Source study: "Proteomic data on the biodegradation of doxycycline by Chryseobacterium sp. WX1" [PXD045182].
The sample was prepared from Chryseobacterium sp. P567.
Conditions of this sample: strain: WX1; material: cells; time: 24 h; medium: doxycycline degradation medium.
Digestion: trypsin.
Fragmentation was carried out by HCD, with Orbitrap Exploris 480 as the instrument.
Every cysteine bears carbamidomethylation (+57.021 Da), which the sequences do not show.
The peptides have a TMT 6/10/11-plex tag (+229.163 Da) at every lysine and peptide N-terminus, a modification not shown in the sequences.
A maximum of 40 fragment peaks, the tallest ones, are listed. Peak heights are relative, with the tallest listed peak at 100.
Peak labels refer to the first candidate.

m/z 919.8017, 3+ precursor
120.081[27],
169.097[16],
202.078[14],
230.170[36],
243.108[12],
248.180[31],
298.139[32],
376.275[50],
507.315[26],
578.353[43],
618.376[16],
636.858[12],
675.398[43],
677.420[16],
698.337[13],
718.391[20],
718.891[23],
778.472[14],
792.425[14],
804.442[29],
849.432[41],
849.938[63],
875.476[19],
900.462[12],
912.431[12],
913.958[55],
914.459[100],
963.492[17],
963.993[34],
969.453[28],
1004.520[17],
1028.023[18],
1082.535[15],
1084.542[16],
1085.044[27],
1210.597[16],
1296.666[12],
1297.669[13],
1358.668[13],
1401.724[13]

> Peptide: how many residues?
22 residues.

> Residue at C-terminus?
It is lysine (K).

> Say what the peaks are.
| m/z | ion |
|---|---|
| 376.275 | y1 |
| 618.376 | y4 |
| 675.398 | y5 |
| 804.442 | y6 |
| 875.476 | y7 |
| 1004.520 | y8 |
| 698.337 | b4 |
| 912.431 | b6 |
| 969.453 | b7 |
| 1082.535 | b8 |
| 1210.597 | b9 |
| 243.108 | int(GGQ) |
| 298.139 | int(PAE) |
| 120.081 | imm(F) |
| 230.170 | cleaved tag |

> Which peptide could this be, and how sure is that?
SYM[Oxidation]AVDGIQFPAEVEAEGGGQK
Confidence: 0.99

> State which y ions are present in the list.
y1, y4, y5, y6, y7 and y8.

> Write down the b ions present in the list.
b4, b6, b7, b8 and b9.